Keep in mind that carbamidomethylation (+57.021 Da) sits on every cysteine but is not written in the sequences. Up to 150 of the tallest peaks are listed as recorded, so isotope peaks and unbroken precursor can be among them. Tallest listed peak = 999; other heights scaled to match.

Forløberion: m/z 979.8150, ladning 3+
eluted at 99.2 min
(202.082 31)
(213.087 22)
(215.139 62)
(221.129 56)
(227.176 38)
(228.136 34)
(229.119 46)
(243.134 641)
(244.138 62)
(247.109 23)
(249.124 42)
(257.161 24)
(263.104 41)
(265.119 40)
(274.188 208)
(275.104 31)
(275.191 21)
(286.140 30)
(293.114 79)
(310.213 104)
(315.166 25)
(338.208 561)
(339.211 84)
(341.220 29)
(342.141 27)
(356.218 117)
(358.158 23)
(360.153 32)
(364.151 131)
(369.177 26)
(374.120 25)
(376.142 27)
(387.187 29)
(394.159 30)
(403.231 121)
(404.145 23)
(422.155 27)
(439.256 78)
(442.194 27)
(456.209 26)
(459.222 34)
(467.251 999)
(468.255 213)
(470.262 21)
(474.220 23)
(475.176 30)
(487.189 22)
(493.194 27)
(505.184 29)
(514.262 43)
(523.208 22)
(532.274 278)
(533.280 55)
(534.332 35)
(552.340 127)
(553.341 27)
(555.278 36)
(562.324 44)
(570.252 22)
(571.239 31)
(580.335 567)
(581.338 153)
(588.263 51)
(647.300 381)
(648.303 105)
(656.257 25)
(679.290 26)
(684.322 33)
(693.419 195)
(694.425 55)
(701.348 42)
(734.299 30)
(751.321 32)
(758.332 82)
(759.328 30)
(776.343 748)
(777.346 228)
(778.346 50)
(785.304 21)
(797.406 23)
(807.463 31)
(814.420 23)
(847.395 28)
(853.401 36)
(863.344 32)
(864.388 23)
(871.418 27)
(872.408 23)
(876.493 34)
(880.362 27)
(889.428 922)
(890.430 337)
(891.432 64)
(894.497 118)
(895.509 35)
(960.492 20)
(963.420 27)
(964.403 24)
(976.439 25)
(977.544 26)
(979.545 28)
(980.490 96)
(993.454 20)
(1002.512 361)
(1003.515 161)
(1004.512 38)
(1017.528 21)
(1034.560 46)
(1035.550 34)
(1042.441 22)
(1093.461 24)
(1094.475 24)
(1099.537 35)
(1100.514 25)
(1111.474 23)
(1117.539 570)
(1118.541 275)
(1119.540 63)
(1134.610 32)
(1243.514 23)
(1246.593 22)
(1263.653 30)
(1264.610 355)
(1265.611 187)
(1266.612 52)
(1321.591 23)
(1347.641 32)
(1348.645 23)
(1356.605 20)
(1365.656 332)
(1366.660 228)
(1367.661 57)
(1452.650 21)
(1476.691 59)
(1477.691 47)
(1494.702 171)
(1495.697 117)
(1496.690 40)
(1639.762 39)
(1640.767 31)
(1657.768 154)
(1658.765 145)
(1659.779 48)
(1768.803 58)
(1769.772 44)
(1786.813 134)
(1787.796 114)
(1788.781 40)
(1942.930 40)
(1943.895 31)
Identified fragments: 202.08 (NS internal); 215.14 (LE-CO internal); 221.13 (TF-CO internal); 227.18 (IL internal); 228.14 (LN internal); 229.12 (VE internal); 243.13 (LE internal); 244.14 (LE internal M+1); 249.12 (TF internal); 257.16 (y2-NH3); 263.10 (FD internal); 265.12 (EY-CO internal); 274.19 (y2); 275.10 (EY-H2O internal); 275.19 (y2 M+1); 286.14 (GVE internal); 293.11 (EY internal); 310.21 (a3); 315.17 (LNS internal); 338.21 (b3); 339.21 (b3 M+1); 341.22 (ILN internal); 356.22 (ILE internal); 360.15 (NSTG internal); 364.15 (TFD internal); 374.12 (EDE internal); 387.19 (TGVE internal); 394.16 (YET internal); 403.23 (y3); 404.15 (EYE-H2O internal); 422.16 (EYE internal); 439.26 (a4); 467.25 (b4); 468.26 (b4 M+1); 470.26 (EILN internal); 493.19 (ETFD internal); 514.26 (y4-H2O); 523.21 (EYET internal); 532.27 (y4); 533.28 (y4 M+1); 552.34 (a5); 553.34 (a5 M+1); 562.32 (b5-H2O); 580.34 (b5); 581.34 (b5 M+1); 647.30 (y5); 648.30 (y5 M+1); 693.42 (b6); 694.43 (b6 M+1); 758.33 (y6-H2O); 776.34 (y6); 777.35 (y6 M+1); 778.35 (y6 M+2); 807.46 (b7); 871.42 (y7-H2O); 872.41 (y7-NH3); 876.49 (b8-H2O); 889.43 (y7); 890.43 (y7 M+1); 891.43 (y7 M+2); 894.50 (b8); 1002.51 (y8); 1003.52 (y8 M+1); 1004.51 (y8 M+2); 1034.56 (b10-H2O); 1099.54 (y9-H2O); 1100.51 (y9-NH3); 1117.54 (y9); 1118.54 (y9 M+1); 1119.54 (y9 M+2); 1134.61 (b11-NH3); 1246.59 (y10-H2O); 1263.65 (b12-NH3); 1264.61 (y10); 1265.61 (y10 M+1); 1266.61 (y10 M+2); 1347.64 (y11-H2O); 1348.65 (y11-H2O M+1); 1365.66 (y11); 1366.66 (y11 M+1); 1367.66 (y11 M+2); 1476.69 (y12-H2O); 1477.69 (y12-H2O M+1); 1494.70 (y12); 1495.70 (y12 M+1); 1496.69 (y12 M+2); 1639.76 (y13-H2O); 1640.77 (y13-H2O M+1); 1657.77 (y13); 1658.77 (y13 M+1); 1659.78 (y13 M+2); 1768.80 (y14-H2O); 1769.77 (y14-NH3); 1786.81 (y14)
Peptide: [Gln->pyro-Glu]-QILEILNSTGVEYETFDILEDEEVR
Match probability: 0.99
Could also be: nothing close
Monoisotopic mass: 2936.4179 Da; Error: +1.8 ppm; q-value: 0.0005; Protein: Glutaredoxin-3 (GLRX3, O76003); Organism: Homo sapiens; Neutral mass: 2936.423 Da

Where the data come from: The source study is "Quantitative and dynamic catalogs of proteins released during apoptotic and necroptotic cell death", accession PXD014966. The origin of the sample is Homo sapiens. The sample: time: 7 h; method: label-free. Protein cleavage by trypsin. How were the ions fragmented? By HCD.